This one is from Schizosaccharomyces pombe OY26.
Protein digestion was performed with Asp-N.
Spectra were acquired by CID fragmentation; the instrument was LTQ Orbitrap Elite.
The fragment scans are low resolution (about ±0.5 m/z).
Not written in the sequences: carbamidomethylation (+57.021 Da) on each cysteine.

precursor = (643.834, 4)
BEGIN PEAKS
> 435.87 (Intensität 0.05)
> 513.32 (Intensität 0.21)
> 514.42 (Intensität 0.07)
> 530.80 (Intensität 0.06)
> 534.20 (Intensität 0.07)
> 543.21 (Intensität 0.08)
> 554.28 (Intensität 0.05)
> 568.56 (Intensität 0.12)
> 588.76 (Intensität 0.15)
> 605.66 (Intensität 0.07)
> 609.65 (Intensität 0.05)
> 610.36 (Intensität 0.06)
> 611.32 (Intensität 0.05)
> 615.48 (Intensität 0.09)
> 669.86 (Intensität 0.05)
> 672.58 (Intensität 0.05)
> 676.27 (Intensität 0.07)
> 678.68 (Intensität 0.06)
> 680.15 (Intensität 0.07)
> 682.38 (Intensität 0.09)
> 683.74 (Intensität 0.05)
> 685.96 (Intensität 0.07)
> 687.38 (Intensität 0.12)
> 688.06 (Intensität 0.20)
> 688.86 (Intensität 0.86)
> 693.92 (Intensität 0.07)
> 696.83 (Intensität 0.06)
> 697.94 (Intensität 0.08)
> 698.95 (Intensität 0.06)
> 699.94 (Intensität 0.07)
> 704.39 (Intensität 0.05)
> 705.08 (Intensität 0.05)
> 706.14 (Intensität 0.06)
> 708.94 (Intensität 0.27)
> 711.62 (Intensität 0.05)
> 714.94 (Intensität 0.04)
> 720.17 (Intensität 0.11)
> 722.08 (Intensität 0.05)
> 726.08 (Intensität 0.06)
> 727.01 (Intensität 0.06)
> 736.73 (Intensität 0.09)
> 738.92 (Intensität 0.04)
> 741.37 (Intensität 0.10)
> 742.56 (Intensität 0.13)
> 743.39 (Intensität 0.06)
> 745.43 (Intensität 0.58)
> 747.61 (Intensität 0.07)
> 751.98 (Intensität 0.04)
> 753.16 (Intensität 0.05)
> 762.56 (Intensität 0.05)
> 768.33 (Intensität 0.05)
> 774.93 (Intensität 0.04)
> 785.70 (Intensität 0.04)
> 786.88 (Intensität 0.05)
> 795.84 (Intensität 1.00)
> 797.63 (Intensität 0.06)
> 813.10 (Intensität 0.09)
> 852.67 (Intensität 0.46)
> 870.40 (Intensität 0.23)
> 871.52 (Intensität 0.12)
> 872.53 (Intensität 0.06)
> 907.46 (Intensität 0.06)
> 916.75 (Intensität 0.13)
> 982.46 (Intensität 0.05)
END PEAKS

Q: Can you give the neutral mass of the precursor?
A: Neutral mass: 2571.307 Da; formula: (m/z − 1.00728) × 4.

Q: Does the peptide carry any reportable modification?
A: No, none to report.

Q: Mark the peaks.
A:
- b5, 513.32
- b5 13C, 514.42
- b10^2, 543.21
- y14^3, 568.56
- b6, 610.36
- y17^3 or y5-NH3, 687.38
- b7, 741.37
- y13^2, 795.84
- b8, 870.40
- b8 13C, 871.52
- y15^2, 916.75

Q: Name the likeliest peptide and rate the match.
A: {"DGKIVPMEITISLLETKMKECH": 0.99}

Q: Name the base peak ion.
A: m/z 795.84 is identified as y13^2, representing the last 13 residues (TISLLETKMKECH), charge 2+.

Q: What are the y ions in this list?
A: y13, y14 and y15.